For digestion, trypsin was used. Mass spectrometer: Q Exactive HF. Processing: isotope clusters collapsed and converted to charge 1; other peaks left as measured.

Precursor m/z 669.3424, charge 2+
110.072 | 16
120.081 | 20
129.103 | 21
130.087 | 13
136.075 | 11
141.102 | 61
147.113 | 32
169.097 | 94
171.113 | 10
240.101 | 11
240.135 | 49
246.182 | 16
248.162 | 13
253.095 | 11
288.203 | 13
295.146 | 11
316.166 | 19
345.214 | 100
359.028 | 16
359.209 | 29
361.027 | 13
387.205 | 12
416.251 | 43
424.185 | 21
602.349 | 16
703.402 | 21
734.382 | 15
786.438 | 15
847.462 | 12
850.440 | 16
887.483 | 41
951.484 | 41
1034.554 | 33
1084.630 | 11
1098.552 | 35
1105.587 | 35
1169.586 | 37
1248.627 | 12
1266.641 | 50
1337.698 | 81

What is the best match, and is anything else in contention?
1. APAFTM(+15.99)TSVAPTK (prob. 0.99)

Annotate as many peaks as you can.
{"y1": 147.113, "y2": 248.162, "y3": 345.214, "y4": 416.251, "y6": 602.349, "y7": 703.402, "y8": 850.440, "y9": 951.484, "y10": 1098.552, "y11": 1169.586, "y12": 1266.641, "b2": 169.097, "b3": 240.135, "b4": 387.205, "y1-H2O": 129.103, "y1-NH3": 130.087, "y8-CH4SO": 786.438, "y9-CH4SO": 887.483, "y10-CH4SO": 1034.554, "y11-CH4SO": 1105.587, "y12-H2O": 1248.627, "a2": 141.102, "a4": 359.209, "internal-VA": 171.113, "internal-PAF": 316.166, "F immonium": 120.081}

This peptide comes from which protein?
Hemerythrin-like domain-containing protein (SMACR_01557, A0A8S8ZWT3), residues 31 to 43.

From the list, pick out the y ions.
y1, y2, y3, y4, y6, y7, y8, y9, y10, y11 and y12.

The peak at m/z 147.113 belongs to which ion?
The peak at m/z 147.113 comes from y1, that is, the last residue (K), charge 1+.